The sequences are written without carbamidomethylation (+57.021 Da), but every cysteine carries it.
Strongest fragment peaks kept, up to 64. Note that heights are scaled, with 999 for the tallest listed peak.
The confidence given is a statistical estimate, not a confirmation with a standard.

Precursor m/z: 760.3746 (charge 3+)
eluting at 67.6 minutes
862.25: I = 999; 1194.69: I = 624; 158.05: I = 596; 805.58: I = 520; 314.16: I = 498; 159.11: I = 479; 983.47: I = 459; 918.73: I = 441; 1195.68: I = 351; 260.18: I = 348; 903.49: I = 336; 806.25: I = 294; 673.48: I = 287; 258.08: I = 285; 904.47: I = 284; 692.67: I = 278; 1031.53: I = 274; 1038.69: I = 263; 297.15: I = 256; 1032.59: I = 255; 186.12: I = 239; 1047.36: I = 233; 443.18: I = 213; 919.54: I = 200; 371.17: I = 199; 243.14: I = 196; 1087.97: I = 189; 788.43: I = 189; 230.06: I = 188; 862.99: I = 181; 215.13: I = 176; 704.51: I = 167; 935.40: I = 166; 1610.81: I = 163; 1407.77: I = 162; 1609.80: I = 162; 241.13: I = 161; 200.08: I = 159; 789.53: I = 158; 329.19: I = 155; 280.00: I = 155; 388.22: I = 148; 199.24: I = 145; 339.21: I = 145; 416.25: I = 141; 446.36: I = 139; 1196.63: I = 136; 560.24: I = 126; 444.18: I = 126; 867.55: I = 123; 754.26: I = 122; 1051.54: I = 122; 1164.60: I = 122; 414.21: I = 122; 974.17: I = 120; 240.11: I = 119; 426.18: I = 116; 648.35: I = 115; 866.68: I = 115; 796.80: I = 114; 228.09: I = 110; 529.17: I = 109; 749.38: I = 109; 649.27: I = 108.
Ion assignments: 158.05 = a2, 159.11 = imm(W), 186.12 = b2, 243.14 = y2-17, 260.18 = y2, 297.15 = b3-17, 314.16 = b3, 426.18 = b4-17, 443.18 = b4, 446.36 = y3, 560.24 = y4, 673.48 = y5, 788.43 = y6, 805.58 = y13^2+, 862.25 = y14^2+, 903.49 = y7, 918.73 = y15^2+, 983.47 = y16^2+, 1031.53 = y8, 1038.69 = y17-18^2+, 1194.69 = y9, 1195.68 = y9 isotope
Candidate: NAQEILSDN[Deamidated]VYKDDLNWLK [60%]

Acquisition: Sample origin: Homo sapiens. Conditions of this sample: material: skeletal muscle biopsy; clinical group: healthy (no neuromuscular disorder); extract: whole tissue protein lysate, tryptic digest. Cleavage enzyme: trypsin. Fragmentation: HCD; instrument: Orbitrap Fusion Lumos. Fragments were measured at unit resolution, so match them within 0.5 m/z.